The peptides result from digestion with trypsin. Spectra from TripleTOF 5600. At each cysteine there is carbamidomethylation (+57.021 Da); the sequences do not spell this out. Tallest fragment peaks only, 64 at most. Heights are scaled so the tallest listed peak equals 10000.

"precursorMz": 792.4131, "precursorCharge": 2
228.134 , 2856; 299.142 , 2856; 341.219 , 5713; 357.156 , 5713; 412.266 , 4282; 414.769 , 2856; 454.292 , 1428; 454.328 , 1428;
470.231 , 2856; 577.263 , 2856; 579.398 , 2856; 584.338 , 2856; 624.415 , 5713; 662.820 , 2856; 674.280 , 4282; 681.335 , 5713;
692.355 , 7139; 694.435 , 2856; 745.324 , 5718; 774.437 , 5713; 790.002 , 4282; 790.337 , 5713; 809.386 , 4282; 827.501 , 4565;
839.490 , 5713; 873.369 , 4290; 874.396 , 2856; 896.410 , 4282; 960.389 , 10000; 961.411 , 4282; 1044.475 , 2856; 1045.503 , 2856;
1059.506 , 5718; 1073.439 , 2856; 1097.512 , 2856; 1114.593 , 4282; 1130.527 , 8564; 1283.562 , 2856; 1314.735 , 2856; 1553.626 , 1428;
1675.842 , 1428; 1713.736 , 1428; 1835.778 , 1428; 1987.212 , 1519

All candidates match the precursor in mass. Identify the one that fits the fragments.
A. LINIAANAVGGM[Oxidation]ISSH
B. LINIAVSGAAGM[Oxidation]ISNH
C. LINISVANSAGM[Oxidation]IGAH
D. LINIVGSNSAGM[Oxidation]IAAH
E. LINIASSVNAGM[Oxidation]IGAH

Which one? B, LINIAVSGAAGM[Oxidation]ISNH.

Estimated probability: 99%
Identified fragments:
m/z 357.156: y3
m/z 470.231: y4
m/z 674.280: y6
m/z 745.324: y7
m/z 1059.506: y11
m/z 1130.527: y12
m/z 341.219: b3
m/z 624.415: b6
m/z 839.490: b9
m/z 1114.593: b12
m/z 1314.735: b14
m/z 681.335: y7-CH4SO
m/z 809.386: y9-CH4SO